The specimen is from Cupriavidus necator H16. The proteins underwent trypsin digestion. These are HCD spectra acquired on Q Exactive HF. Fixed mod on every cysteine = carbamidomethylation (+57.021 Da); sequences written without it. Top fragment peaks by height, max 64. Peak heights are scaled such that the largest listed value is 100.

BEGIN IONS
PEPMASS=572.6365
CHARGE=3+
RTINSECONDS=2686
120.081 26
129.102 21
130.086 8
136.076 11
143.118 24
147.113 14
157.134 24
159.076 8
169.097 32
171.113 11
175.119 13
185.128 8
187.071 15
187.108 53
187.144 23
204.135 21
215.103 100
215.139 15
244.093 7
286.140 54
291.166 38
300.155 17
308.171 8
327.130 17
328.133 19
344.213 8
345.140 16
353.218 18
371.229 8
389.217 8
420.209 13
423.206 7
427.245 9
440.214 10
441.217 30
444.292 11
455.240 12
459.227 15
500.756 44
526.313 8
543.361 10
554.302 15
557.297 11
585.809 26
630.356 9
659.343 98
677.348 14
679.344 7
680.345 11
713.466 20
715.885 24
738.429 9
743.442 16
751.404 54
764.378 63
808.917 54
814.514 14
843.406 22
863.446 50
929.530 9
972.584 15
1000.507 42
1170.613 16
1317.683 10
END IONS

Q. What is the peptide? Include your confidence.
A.
1) VDAIFGLHVSSGIESGK - almost certain

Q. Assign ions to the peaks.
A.
ion	m/z
b2	215.103
y13^2+	659.343
y8	764.378
b3	286.140
y15^2+	751.404
y16^2+	808.917
a2	187.108
y9	863.446
y10^2+	500.756
y10	1000.507
y3	291.166
immonium F	120.081
y12^2+	585.809
internal GL-CO	143.118
y14^2+	715.885
internal AI-CO	157.134
y1-H2O	129.102
y2	204.135
internal DAI	300.155
y12	1170.613
internal DA	187.071
y7	677.348
y1	147.113
y4	420.209
internal FGLH	455.240
internal GL	171.113
y11^2+	557.297
y13	1317.683
internal DA-CO	159.076
internal AIFG	389.217
internal GLH	308.171
internal AI	185.128
y1-NH3	130.086

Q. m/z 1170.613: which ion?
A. The peak at m/z 1170.613 is y12: the last 12 residues (GLHVSSGIESGK), charge 1+.

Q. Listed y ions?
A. y1, y2, y3, y4, y7, y8, y9, y10, y11, y12, y13, y14, y15 and y16.

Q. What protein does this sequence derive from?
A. Amidohydrolase (abgB, Q0KBN3), residues 215 to 231.

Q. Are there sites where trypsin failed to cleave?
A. Zero.